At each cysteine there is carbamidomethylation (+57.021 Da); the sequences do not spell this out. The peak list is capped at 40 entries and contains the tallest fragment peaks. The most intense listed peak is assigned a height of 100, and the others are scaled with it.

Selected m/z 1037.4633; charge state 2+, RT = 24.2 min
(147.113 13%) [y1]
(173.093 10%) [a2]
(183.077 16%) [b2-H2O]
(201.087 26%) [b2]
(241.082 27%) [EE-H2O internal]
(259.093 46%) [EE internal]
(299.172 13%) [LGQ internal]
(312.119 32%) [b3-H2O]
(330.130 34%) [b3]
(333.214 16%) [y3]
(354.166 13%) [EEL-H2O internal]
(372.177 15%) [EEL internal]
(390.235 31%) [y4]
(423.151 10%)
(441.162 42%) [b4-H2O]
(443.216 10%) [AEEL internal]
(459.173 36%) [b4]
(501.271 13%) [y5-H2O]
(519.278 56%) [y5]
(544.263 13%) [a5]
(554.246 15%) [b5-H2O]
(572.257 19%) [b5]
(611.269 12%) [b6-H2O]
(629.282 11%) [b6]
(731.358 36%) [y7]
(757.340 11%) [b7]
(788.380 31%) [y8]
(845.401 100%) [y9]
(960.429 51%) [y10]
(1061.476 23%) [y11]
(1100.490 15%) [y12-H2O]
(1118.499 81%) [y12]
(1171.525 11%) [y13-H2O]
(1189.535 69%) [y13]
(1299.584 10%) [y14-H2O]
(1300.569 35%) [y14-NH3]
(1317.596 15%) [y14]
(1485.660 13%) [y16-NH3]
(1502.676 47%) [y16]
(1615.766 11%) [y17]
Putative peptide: EAEELGQQAGTN(deam)GGPDQ(deam)GSVK
Confidence in the match: 99%
PTMs: deamidation on N12 and deamidation on Q17
Elemental formula: C83H132N24O38
Theoretical neutral mass: 2072.9134 Da
Explained intensity: 99%
Backbone bonds with an ion: 17 of 20
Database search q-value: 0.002
Protein's organism: Homo sapiens
Order not fixed by the main ion series: E1-A2, P15-D16, S19-V20

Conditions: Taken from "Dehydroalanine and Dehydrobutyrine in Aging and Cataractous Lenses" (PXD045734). The sample is from Homo sapiens. The sample: material: lens fiber cells; extract: urea-insoluble fraction. Cleaved with trypsin. MS2 spectra: HCD, acquired on Q Exactive.